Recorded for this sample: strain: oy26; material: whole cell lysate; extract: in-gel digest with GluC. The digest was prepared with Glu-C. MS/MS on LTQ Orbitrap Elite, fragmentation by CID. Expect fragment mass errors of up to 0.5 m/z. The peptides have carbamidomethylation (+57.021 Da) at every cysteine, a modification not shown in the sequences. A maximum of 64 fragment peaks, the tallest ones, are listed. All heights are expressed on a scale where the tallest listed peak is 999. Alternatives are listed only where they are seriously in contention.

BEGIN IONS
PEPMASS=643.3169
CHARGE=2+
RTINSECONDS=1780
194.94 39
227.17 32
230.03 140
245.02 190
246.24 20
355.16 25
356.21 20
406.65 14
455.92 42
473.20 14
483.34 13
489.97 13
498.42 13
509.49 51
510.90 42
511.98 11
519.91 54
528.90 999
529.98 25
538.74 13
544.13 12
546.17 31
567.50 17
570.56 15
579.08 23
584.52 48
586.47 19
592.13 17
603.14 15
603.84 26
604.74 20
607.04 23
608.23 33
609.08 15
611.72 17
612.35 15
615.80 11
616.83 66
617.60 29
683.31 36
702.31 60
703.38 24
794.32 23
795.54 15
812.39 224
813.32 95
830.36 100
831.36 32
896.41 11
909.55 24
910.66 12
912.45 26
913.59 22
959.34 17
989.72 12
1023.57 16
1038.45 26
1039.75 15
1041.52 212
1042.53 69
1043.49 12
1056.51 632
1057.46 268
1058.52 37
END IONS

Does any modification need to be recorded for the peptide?
No reportable modification.

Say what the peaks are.
245.02 = y2 | 702.31 = y6 | 830.36 = y7 | 1056.51 = y9 | 528.90 = y9 2+ | 230.03 = b2 | 912.45 = b8 | 1041.52 = b9 | 812.39 = y7-H2O | 1038.45 = y9-H2O | 703.38 = y6 13C | 831.36 = y7 13C | 1042.53 = b9 13C | 1057.46 = y9 13C

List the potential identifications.
TQPEKKAEEPE [confident]

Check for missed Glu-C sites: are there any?
The missed-cleavage count is 2, with no cut after E4 and E8.

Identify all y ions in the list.
y2, y6, y7 and y9.

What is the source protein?
Polyadenylate-binding protein, cytoplasmic and nuclear (pab1, P31209), residues 41 to 51.